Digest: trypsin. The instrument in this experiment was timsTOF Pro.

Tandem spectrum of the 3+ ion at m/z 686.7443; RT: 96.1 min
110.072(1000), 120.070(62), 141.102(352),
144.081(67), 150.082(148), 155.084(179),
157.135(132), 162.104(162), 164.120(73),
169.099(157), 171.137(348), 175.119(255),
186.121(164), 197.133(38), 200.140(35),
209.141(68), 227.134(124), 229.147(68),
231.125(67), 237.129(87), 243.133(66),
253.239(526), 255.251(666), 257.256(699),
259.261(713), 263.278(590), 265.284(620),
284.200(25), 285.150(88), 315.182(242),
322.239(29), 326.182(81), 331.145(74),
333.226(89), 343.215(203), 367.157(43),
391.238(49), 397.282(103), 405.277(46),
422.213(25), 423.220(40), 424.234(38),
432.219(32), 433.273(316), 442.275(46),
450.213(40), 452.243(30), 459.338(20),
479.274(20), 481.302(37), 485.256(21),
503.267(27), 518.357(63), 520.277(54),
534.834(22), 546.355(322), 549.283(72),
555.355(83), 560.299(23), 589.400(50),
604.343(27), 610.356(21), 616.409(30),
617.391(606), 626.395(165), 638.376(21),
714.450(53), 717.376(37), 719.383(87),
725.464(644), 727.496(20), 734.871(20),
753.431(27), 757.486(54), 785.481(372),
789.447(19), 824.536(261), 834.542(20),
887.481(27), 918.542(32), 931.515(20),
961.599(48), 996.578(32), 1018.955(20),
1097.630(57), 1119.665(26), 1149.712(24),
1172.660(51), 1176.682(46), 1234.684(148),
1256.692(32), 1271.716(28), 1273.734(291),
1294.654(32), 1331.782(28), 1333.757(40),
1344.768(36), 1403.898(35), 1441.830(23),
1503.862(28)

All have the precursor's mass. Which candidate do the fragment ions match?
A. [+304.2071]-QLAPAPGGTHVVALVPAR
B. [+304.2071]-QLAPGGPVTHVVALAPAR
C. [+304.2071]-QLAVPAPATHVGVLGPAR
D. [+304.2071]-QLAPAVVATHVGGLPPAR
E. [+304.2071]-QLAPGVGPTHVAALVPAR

[+304.2071]-QLAPAPGGTHVVALVPAR, listed as A.

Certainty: 0.99
Annotation:
110.072  imm. H
141.102  int. AP-28
169.099  int. AP
175.119  y1
326.182  y3-17
343.215  y3
405.277  a1
433.273  b1
442.275  y4
481.302  y9^2+
518.357  a2
546.355  b2
555.355  y5
589.400  a3
617.391  b3
626.395  y6
714.450  b4
725.464  y7
757.486  a5
785.481  b5
824.536  y8
961.599  y9
996.578  b8
1097.630  b9
1119.665  y11
1176.682  y12
1234.684  b10
1256.692  y13-17
1273.734  y13
1333.757  b11
1344.768  y14
1441.830  y15
1503.862  b13